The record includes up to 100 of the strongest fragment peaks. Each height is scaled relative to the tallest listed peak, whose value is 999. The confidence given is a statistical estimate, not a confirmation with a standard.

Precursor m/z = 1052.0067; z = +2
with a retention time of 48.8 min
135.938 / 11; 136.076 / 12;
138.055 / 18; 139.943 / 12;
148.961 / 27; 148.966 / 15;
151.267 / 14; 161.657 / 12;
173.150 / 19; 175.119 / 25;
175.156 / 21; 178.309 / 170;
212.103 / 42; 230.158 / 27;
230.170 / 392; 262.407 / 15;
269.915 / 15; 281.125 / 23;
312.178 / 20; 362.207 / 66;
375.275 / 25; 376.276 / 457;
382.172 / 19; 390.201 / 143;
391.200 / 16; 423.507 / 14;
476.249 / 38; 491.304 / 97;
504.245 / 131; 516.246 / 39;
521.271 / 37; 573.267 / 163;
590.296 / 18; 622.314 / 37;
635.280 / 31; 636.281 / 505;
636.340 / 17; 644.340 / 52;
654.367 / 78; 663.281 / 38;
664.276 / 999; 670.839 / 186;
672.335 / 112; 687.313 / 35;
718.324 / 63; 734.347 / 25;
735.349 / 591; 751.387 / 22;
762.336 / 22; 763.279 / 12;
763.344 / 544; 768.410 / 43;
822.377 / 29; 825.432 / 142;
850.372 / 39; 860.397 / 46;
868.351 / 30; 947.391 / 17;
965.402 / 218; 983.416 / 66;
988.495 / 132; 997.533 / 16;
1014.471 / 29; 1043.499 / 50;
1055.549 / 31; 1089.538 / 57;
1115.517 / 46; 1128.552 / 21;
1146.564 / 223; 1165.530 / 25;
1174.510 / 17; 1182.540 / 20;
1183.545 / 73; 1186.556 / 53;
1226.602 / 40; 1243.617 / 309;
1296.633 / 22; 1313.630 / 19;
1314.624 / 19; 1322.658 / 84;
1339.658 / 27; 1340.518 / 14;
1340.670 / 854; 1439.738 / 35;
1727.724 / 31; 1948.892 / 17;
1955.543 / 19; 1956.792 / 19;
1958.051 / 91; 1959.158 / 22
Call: (tmt)-C(cam)NC(cam)VPPGTYGNYDK(tmt)
Reliability: confident, 99%
PTMs: a TMT 6/10/11-plex tag on the N-terminus, carbamidomethylation on C1, carbamidomethylation on C3 and a TMT 6/10/11-plex tag on K14 | Monoisotopic mass: 2101.9967 Da | Matched intensity: 78% | Bonds covered: 13 of 13 | Residues the ladder does not order: none
Fragment matches: b(3) = 664.276; y(10) = 1340.670; a(4) = 735.349; b(4) = 763.344; a(3) = 636.281; y(1) = 376.276; tag ion = 230.170; y(9) = 1243.617; y(8) = 1146.564; y(10)++ = 670.839; PPGTYG internal = 573.267; b(1) = 390.201; y(5) = 825.432; y(6) = 988.495; b(2) = 504.245; y(2) = 491.304; y(10)-H2O = 1322.658; y(3) = 654.367; a(1) = 362.207; y(7) = 1089.538; precursor-NH3++ = 1043.499; b(8) = 1115.517; b(5) = 860.397; y(4) = 768.410; y(9)-NH3 = 1226.602; PPGTY internal = 516.246; a(2) = 476.249; y(9)++ = 622.314; y(11) = 1439.738; b(13) = 1727.724; b(7) = 1014.471; y(4)-NH3 = 751.387; y(8)-H2O = 1128.552; immonium Y = 136.076

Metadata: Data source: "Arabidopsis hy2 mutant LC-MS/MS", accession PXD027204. This one is from Arabidopsis thaliana. Sample details: strain: Col-4; material: seedlings; genotype: wild type; medium: half-strength Murashige and Skoog, 1% sucrose, agar; fraction: 5. Proteins were cut into peptides with trypsin. These are HCD spectra acquired on Orbitrap Fusion Lumos.